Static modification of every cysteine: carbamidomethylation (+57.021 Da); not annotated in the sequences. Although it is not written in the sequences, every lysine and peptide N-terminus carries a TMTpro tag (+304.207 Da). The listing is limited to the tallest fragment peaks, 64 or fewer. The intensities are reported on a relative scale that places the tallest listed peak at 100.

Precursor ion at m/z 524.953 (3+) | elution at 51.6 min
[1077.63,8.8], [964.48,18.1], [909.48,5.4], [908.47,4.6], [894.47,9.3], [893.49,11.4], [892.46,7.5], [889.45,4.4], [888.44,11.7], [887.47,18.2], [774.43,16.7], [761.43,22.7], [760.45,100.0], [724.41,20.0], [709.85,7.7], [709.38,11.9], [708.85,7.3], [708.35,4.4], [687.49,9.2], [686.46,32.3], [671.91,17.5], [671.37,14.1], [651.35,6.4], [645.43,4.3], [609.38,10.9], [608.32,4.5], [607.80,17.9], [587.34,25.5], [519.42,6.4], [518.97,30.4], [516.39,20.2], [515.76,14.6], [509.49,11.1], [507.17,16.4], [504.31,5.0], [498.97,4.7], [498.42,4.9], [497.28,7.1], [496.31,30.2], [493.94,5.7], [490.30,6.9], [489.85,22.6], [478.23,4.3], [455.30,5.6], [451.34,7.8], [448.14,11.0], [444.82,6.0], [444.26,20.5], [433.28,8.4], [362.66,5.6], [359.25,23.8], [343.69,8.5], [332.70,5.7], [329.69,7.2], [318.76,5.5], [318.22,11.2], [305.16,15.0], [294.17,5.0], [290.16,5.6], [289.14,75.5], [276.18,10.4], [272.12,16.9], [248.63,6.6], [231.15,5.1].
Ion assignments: y2 +PR at 272.12 | y3 +S at 359.25 | y4 +H at 496.31 | y4++ at 248.63 | y5 +I at 609.38 | y5++ at 305.16 | y6 +D at 724.41 | y6++ at 362.66 | y7 +Y at 887.47 | y7++ at 444.26 | y8++ +V at 493.94 | b2 +AG at 433.28 | b4 +PG at 587.34 | b5 +V at 686.46 | b7 +YD at 964.48 | b8 +I at 1077.63 | b9++ +H at 607.80 | b10++ +S at 651.35 | y4-H2O at 478.23 | precursor-H2O+++ at 518.97 | y4 13C at 497.28 | b5 13C at 687.49 | y7 13C at 888.44
Assignment: AGPGVYDIHSPR, near certain
Mods: only the fixed ones; Elemental formula: C64[13C]7H110N18[15N]2O20; Share of listed intensity explained: 40%; Bond coverage: 8 of 11; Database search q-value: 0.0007; Protein match: 5-methyltetrahydropteroyltriglutamate--homocysteine methyltransferase (metE, A0ABY3WUU0); Location: 701-712; Taxon: Streptomyces formicae; Peptide ends: one end was not made by the enzyme

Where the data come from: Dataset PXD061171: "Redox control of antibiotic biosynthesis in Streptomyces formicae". Derived from Streptomyces formicae. Sample conditions: material: whole-cell biomass; medium: SFM agar; time: 5 days growth. Protease used: trypsin. Mass spectrometer Orbitrap Eclipse, fragmentation CID. Low-resolution MS/MS; allow 0.5 m/z on fragment masses.